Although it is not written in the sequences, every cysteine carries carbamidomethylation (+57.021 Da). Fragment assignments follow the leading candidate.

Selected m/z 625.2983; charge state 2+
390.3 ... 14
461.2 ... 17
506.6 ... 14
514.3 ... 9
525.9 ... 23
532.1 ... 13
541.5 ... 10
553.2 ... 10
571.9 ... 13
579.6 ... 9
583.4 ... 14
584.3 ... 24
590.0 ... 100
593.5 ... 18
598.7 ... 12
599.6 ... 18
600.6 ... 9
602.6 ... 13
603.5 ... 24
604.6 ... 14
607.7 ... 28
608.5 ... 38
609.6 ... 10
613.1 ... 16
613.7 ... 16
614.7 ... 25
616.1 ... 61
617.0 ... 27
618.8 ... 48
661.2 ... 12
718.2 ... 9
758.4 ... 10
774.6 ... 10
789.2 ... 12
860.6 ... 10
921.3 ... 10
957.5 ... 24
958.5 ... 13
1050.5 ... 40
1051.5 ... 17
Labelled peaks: y3 at 390.3, y4 at 461.2, y5 at 532.1, y6 at 661.2, y7 at 774.6, y8 at 921.3, y9 at 1050.5, y9++ at 525.9, y10++ at 590.0, b6 at 718.2, b7 at 789.2, b8 at 860.6, prec-H2O++ at 616.1, y9 13C at 1051.5
Putative peptide: AQEM[Oxidation]LEAAGWK
Estimated confidence: very high
Alternatives: n/a
Elemental formula: C54H84N14O18S
Monoisotopic mass: 1248.5809 Da
Precursor error: +0.9 ppm
Bond coverage: 8 of 10
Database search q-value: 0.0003

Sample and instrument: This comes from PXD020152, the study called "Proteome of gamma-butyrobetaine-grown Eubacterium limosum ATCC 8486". Species: Eubacterium limosum. Recorded for this sample: strain: ATCC 8486; genome: CP019962.1; material: cells; treatment: gamma-butyrobetaine as growth substrate; dose: 50 mM; medium: defined anaerobic low salt medium. The peptides come from proteins digested with trypsin. The measurements were made on Orbitrap Fusion. Expect fragment mass errors of up to 0.5 m/z.